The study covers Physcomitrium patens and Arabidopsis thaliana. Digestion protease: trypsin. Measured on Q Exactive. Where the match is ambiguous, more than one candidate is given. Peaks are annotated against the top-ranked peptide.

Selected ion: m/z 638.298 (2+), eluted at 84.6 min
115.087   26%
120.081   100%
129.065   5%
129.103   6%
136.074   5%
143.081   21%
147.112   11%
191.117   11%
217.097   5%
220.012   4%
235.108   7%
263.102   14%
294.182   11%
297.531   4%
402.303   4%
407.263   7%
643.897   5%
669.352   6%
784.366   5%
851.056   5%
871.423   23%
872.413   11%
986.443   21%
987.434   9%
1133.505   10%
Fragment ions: 147.11 (y1), 294.18 (y2), 407.26 (y3), 669.35 (y5), 871.42 (y7), 986.44 (y8), 1133.51 (y9), 143.08 (b2), 129.10 (y1-H2O), 115.09 (a2), 235.11 (internal FD-CO), 263.10 (internal FD), 120.08 (imm F)
Candidates, best first: {"AAFDSN(+0.98)DFIFK": "95%"}
Modified residues: deamidation on N6 | Molecular formula: C60H82N12O19 | Calculated monoisotopic mass: 1274.5819 Da | Measured neutral mass: 1274.581 Da